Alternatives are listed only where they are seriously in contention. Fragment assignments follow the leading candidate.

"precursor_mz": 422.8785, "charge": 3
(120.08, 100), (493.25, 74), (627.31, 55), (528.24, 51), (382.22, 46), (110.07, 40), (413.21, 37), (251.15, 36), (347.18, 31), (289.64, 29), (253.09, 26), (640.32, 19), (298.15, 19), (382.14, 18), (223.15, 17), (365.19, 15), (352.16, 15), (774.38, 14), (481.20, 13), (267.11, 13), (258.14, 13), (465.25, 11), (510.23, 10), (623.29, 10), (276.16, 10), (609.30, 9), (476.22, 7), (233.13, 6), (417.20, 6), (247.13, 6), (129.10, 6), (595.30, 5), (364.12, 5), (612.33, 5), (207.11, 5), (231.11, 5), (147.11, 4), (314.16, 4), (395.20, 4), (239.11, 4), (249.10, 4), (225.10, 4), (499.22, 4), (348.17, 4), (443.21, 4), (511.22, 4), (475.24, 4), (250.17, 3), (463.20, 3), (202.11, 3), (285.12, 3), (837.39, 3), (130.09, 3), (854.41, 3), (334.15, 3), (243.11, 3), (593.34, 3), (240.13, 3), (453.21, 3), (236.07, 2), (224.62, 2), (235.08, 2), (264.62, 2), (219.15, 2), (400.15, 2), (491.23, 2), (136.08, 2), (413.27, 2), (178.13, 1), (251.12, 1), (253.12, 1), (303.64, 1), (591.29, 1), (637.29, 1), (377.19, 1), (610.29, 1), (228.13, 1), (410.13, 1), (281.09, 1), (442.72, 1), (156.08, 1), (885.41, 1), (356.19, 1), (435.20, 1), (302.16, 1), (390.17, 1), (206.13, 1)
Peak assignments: y1 +K at 147.11; y2 +E at 276.16; y3 +H at 413.21; y3++ at 207.11; y4 +D at 528.24; y4++ at 264.62; y5 +V at 627.31; y5++ at 314.16; y6 +F at 774.38; y9+++ +LNQ at 377.19; b2 +HL at 251.15; b3 +N at 365.19; b4 +Q at 493.25; b4++ at 247.13; b5 +F at 640.32; b7 +VD at 854.41; y1-H2O at 129.10; y1-NH3 at 130.09; y2-H2O at 258.14; y3-H2O at 395.20; y4-H2O at 510.23; y4-NH3 at 511.22; y5-H2O at 609.30; y7-NH3 at 885.41; y7-H2O++ at 442.72; y7-NH3++ at 443.21; b3-H2O at 347.18; b3-NH3 at 348.17; b4-H2O at 475.24; b4-NH3 at 476.22; b5-NH3 at 623.29; b7-NH3 at 837.39; a2 at 223.15; a4 at 465.25; a5 at 612.33; prec-NH3+++ at 417.20; int. DH-CO at 225.10; int. LN at 228.13; int. HE-CO at 239.11; int. NQ at 243.11; int. HE-H2O at 249.10; int. DH at 253.09; int. HE at 267.11; int. VDH at 352.16; int. LNQ at 356.19; int. DHE-H2O at 364.12; int. DHE at 382.14; int. NQF at 390.17; int. VDHE at 481.20; H immonium at 110.07; F immonium at 120.08
Candidate peptides:
1. HLNQFVDHEK | 99%
Modifications: none | Precursor error: -1.3 ppm | Protein match: Isopentenyl-diphosphate Delta-isomerase 1 (IDI1, Q13907) | Protein's organism: Homo sapiens | Precursor neutral mass: 1265.614 Da | Stretches of unproven order: none

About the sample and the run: The sample was taken from Homo sapiens. Fragmentation method: HCD.